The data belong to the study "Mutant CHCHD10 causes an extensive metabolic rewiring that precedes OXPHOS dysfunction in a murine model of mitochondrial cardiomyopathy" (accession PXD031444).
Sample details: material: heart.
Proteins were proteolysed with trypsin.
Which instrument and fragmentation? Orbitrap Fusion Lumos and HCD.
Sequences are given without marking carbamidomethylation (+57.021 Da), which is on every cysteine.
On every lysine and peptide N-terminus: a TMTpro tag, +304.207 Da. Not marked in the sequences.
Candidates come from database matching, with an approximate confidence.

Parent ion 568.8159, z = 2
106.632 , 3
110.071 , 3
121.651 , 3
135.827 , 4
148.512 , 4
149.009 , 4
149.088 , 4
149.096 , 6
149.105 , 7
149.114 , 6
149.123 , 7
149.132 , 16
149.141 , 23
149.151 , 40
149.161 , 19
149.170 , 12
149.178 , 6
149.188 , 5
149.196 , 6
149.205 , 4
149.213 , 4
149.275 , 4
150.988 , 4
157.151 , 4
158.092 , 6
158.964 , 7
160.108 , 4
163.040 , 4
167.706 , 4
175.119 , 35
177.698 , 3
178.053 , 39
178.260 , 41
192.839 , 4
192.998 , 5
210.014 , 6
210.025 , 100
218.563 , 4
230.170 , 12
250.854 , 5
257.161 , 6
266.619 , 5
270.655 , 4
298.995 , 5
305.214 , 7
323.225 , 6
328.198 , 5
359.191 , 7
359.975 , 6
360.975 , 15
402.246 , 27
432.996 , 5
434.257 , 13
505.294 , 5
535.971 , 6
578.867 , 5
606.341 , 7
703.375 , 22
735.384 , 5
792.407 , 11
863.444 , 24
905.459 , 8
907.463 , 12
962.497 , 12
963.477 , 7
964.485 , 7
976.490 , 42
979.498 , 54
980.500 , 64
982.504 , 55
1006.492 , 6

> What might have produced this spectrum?
EATEGAVR 99%

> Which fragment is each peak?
{"158.092": "y1-NH3+", "175.119": "y1+", "257.161": "y2-NH3+", "305.214": "cleaved tag", "328.198": "y3-NH3+", "402.246": "y4+", "434.257": "b1+", "505.294": "b2+", "606.341": "b3+", "703.375": "y7+", "735.384": "b4+", "792.407": "b5+", "863.444": "b6+"}

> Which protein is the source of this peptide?
Trafficking protein particle complex 8 (Trappc8, A0A286YCX6), residues 1223 to 1230.

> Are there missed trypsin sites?
It has none.

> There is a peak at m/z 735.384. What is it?
The peak at m/z 735.384 is b4+: the first 4 residues (EATE), charge 1+.